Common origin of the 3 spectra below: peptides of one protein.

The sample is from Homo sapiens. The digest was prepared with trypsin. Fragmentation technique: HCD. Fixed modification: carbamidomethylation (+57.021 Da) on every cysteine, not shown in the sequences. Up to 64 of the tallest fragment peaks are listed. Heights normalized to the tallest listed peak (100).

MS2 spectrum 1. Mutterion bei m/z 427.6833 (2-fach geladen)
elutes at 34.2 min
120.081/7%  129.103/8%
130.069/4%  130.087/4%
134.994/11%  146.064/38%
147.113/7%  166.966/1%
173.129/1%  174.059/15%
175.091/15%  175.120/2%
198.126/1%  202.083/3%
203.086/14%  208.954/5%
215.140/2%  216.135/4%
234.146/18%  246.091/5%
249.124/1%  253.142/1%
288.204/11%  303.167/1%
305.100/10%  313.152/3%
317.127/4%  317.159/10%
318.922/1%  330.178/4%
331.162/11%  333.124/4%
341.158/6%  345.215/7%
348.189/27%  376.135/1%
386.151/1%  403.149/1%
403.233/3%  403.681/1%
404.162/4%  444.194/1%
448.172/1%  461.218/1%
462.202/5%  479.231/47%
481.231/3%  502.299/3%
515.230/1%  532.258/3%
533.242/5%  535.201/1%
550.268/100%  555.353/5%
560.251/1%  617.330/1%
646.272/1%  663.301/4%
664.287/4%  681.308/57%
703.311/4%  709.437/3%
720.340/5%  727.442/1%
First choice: [Acetyl]-MMAMNSK, confident
Explained peaks:
120.081/7% [?]  129.103/8% [y1-H2O]
130.069/4% [?]  130.087/4% [y1-NH3]
134.994/11% [?]  146.064/38% [a1]
147.113/7% [y1]  166.966/1% [?]
173.129/1% [?]  174.059/15% [b1]
175.091/15% [int(MA-CO)]  175.120/2% [?]
198.126/1% [?]  202.083/3% [int(NS)]
203.086/14% [int(MA)]  208.954/5% [?]
215.140/2% [?]  216.135/4% [y2-H2O]
234.146/18% [y2]  246.091/5% [int(MN)]
249.124/1% [?]  253.142/1% [?]
288.204/11% [?]  303.167/1% [?]
305.100/10% [b2]  313.152/3% [?]
317.127/4% [int(AMN)]  317.159/10% [?]
318.922/1% [?]  330.178/4% [y3-H2O]
331.162/11% [y3-NH3]  333.124/4% [int(MNS)]
341.158/6% [y6(2+)]  345.215/7% [?]
348.189/27% [y3]  376.135/1% [b3]
386.151/1% [?]  403.149/1% [?]
403.233/3% [?]  403.681/1% [?]
404.162/4% [int(AMNS)]  444.194/1% [?]
448.172/1% [int(MAMN)]  461.218/1% [y4-H2O]
462.202/5% [y4-NH3]  479.231/47% [y4]
481.231/3% [?]  502.299/3% [?]
515.230/1% [?]  532.258/3% [y5-H2O]
533.242/5% [y5-NH3]  535.201/1% [?]
550.268/100% [y5]  555.353/5% [?]
560.251/1% [?]  617.330/1% [?]
646.272/1% [?]  663.301/4% [y6-H2O]
664.287/4% [y6-NH3]  681.308/57% [y6]
703.311/4% [?]  709.437/3% [?]
720.340/5% [?]  727.442/1% [?]

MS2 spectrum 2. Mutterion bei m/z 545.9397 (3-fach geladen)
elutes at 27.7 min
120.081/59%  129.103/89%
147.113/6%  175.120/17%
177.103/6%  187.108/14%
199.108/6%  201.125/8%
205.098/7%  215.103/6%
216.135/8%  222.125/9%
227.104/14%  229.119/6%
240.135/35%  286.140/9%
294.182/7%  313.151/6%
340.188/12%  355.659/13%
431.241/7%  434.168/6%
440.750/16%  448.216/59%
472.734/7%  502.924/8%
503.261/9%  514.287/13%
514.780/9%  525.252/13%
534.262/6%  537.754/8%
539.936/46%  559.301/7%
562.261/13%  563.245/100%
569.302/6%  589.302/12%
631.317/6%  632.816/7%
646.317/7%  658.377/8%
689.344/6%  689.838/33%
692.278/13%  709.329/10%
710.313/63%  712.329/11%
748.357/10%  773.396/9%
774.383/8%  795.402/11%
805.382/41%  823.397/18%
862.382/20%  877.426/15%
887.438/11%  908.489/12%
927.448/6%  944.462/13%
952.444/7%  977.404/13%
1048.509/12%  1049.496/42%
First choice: EKNSKPELFN[Deamidated]GSER, confident
Explained peaks:
120.081/59% [F immonium]  129.103/89% [?]
147.113/6% [?]  175.120/17% [y1]
177.103/6% [?]  187.108/14% [?]
199.108/6% [int(PE-CO)]  201.125/8% [?]
205.098/7% [?]  215.103/6% [?]
216.135/8% [int(SK)]  222.125/9% [?]
227.104/14% [int(PE)]  229.119/6% [?]
240.135/35% [b2-H2O]  286.140/9% [?]
294.182/7% [?]  313.151/6% [?]
340.188/12% [int(PEL)]  355.659/13% [y6(2+)]
431.241/7% [?]  434.168/6% [?]
440.750/16% [?]  448.216/59% [y4]
472.734/7% [?]  502.924/8% [y13(3+)]
503.261/9% [y13(3+) isotope]  514.287/13% [?]
514.780/9% [?]  525.252/13% [y9(2+)]
534.262/6% [?]  537.754/8% [?]
539.936/46% [prec-H2O(3+)]  559.301/7% [?]
562.261/13% [?]  563.245/100% [y5]
569.302/6% [b5-H2O]  589.302/12% [y10(2+)]
631.317/6% [?]  632.816/7% [y11(2+)]
646.317/7% [?]  658.377/8% [?]
689.344/6% [?]  689.838/33% [y12(2+)]
692.278/13% [?]  709.329/10% [?]
710.313/63% [y6]  712.329/11% [?]
748.357/10% [?]  773.396/9% [?]
774.383/8% [?]  795.402/11% [b7-H2O]
805.382/41% [y7-H2O]  823.397/18% [y7]
862.382/20% [?]  877.426/15% [?]
887.438/11% [?]  908.489/12% [b8-H2O]
927.448/6% [?]  944.462/13% [?]
952.444/7% [y8]  977.404/13% [?]
1048.509/12% [?]  1049.496/42% [y9]

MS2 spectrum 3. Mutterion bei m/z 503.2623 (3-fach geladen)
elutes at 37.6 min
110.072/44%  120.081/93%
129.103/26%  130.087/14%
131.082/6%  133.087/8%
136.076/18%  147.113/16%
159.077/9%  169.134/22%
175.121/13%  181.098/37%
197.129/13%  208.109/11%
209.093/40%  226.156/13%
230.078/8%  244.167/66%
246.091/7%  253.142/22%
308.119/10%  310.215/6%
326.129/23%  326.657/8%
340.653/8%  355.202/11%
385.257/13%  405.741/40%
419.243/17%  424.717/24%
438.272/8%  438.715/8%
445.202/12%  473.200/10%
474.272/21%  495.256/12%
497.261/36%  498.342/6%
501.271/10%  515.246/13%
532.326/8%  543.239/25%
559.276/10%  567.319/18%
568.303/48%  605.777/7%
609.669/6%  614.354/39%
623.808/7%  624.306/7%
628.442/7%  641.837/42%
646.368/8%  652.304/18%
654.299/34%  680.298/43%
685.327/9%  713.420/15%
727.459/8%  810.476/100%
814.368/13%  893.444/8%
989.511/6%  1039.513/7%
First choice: QPFGMHPVLQEPK, confident
Explained peaks:
110.072/44% [H immonium]  120.081/93% [F immonium]
129.103/26% [y1-H2O]  130.087/14% [y1-NH3]
131.082/6% [?]  133.087/8% [?]
136.076/18% [?]  147.113/16% [y1]
159.077/9% [?]  169.134/22% [int(PV-CO)]
175.121/13% [?]  181.098/37% [?]
197.129/13% [int(PV)]  208.109/11% [b2-H2O]
209.093/40% [b2-NH3]  226.156/13% [y2-H2O]
230.078/8% [?]  244.167/66% [y2]
246.091/7% [?]  253.142/22% [?]
308.119/10% [?]  310.215/6% [int(PVL)]
326.129/23% [int(GMH)]  326.657/8% [?]
340.653/8% [b6-H2O(2+)]  355.202/11% [y3-H2O]
385.257/13% [?]  405.741/40% [y7(2+)]
419.243/17% [?]  424.717/24% [?]
438.272/8% [int(PVLQ)]  438.715/8% [b8-H2O(2+)]
445.202/12% [?]  473.200/10% [int(FGMH)]
474.272/21% [y8(2+)]  495.256/12% [b9-H2O(2+)]
497.261/36% [prec-H2O(3+)]  498.342/6% [?]
501.271/10% [y4]  515.246/13% [?]
532.326/8% [?]  543.239/25% [b5-H2O]
559.276/10% [?]  567.319/18% [int(PVLQE)]
568.303/48% [y10(2+)]  605.777/7% [?]
609.669/6% [?]  614.354/39% [y5]
623.808/7% [b11-H2O(2+)]  624.306/7% [b11-NH3(2+)]
628.442/7% [?]  641.837/42% [y11(2+)]
646.368/8% [?]  652.304/18% [?]
654.299/34% [?]  680.298/43% [b6-H2O]
685.327/9% [?]  713.420/15% [y6]
727.459/8% [?]  810.476/100% [y7]
814.368/13% [?]  893.444/8% [?]
989.511/6% [b9-H2O]  1039.513/7% [?]

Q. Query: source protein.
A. POU domain, class 4, transcription factor 3 (POU4F3, Q15319).

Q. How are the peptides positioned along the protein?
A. MMAMNSK (1-7), QPFGMHPVLQEPK (8-20), EKNSKPELFNGSER (261-274).

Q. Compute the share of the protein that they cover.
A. 34 of 338 residues; coverage 10%.